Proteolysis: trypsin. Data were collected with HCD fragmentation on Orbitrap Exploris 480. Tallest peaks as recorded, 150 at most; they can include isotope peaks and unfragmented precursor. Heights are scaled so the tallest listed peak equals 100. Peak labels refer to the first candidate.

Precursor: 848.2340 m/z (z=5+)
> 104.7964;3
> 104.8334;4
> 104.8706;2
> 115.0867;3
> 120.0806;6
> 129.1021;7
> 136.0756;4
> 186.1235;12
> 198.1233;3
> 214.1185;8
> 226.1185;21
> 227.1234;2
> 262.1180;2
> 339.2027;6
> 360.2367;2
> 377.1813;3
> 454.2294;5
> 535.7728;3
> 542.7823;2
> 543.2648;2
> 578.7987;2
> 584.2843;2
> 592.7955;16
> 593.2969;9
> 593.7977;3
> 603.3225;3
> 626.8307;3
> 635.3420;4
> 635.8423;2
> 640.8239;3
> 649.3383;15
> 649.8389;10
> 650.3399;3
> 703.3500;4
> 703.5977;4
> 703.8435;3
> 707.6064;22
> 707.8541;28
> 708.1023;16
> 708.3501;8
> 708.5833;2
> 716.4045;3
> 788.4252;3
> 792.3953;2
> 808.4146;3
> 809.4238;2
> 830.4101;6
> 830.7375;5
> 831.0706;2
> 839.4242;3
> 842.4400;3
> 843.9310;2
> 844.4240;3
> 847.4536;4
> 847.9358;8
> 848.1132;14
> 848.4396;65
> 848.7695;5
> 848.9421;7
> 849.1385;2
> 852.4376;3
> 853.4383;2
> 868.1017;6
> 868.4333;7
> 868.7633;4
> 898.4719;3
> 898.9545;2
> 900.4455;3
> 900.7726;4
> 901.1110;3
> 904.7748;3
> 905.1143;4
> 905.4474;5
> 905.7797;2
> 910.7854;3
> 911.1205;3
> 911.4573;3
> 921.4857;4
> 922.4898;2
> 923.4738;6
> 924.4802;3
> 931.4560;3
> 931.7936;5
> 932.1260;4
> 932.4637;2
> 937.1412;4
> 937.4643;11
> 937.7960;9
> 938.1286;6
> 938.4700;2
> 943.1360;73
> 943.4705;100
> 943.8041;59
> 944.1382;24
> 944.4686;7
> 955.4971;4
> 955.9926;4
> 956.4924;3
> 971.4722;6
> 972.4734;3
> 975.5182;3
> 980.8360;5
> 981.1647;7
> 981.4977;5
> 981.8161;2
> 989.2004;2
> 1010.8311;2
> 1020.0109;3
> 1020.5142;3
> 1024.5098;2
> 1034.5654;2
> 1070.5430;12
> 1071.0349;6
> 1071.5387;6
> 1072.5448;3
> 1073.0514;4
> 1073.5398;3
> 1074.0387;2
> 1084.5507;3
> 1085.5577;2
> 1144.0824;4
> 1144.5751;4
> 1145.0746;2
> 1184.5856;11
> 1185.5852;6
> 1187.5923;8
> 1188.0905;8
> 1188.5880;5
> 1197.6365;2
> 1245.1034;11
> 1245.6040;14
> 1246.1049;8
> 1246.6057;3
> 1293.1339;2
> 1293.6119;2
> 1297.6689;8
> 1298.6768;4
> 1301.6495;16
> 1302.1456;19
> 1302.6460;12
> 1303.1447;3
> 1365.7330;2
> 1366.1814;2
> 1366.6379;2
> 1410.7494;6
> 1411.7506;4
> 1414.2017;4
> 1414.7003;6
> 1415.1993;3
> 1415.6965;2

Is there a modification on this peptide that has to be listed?
Modifications to report: none.

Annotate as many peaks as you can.
360.2367 y(3) +GRK, 603.3225 y(5) +NE, 716.4045 y(6) +L, 788.4252 y(13)^2, 898.4719 y(15)^2 +GY, 955.4971 y(16)^2 +N, 1020.0109 y(17)^2 +E, 1144.0824 y(19)^2 +FT, 1187.5923 y(20)^2 +S, 1245.1034 y(21)^2 +D, 830.4101 y(21)^3, 1301.6495 y(22)^2 +I, 868.1017 y(22)^3, 910.7854 y(23)^3 +Q, 1414.2017 y(24)^2 +P, 943.1360 y(24)^3, 980.8360 y(25)^3 +L, 214.1185 b(2) +NV, 377.1813 b(3) +Y, 852.4376 b(7), 923.4738 b(8) +A, 1070.5430 b(9) +F, 535.7728 b(9)^2, 1184.5856 b(10) +N, 592.7955 b(10)^2, 1297.6689 b(11) +L, 649.3383 b(11)^2, 1410.7494 b(12) +L, 129.1021 y(1)-H2O, 1293.1339 y(22)-NH3^2, 584.2843 b(10)-NH3^2, 640.8239 b(11)-NH3^2, 186.1235 a(2), 198.1233 PQ-CO internal, 226.1185 PQ internal, 262.1180 FN internal, 339.2027 LPQ internal, 454.2294 PQID internal, 120.0806 imm. F, 136.0756 imm. Y, 227.1234 PQ internal iso1, 593.2969 b(10)^2 iso1, 593.7977 b(10)^2 iso2, 649.8389 b(11)^2 iso1, 650.3399 b(11)^2 iso2, 830.7375 y(21)^3 iso1, 831.0706 y(21)^3 iso2, 853.4383 b(7) iso1, 868.4333 y(22)^3 iso1, 868.7633 y(22)^3 iso2, 911.1205 y(23)^3 iso1, 911.4573 y(23)^3 iso2, 924.4802 b(8) iso1, 943.4705 y(24)^3 iso1, 943.8041 y(24)^3 iso2, 944.1382 y(24)^3 iso3, 955.9926 y(16)^2 iso1, 956.4924 y(16)^2 iso2, 981.1647 y(25)^3 iso1, 981.4977 y(25)^3 iso2, 1020.5142 y(17)^2 iso1, 1071.5387 b(9) iso1, 1072.5448 b(9) iso2, 1073.5398 b(9) iso3, 1144.5751 y(19)^2 iso1, 1145.0746 y(19)^2 iso2, 1185.5852 b(10) iso1, 1188.0905 y(20)^2 iso1, 1188.5880 y(20)^2 iso2, 1245.6040 y(21)^2 iso1, 1246.1049 y(21)^2 iso2, 1246.6057 y(21)^2 iso3, 1298.6768 b(11) iso1, 1302.1456 y(22)^2 iso1, 1302.6460 y(22)^2 iso2, 1303.1447 y(22)^2 iso3, 1411.7506 b(12) iso1, 1414.7003 y(24)^2 iso1, 1415.1993 y(24)^2 iso2, 1415.6965 y(24)^2 iso3

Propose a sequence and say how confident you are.
NVYPHQIAFNLLPQIDSFTENGYTKEELKMLNEGRK (confidence 0.99)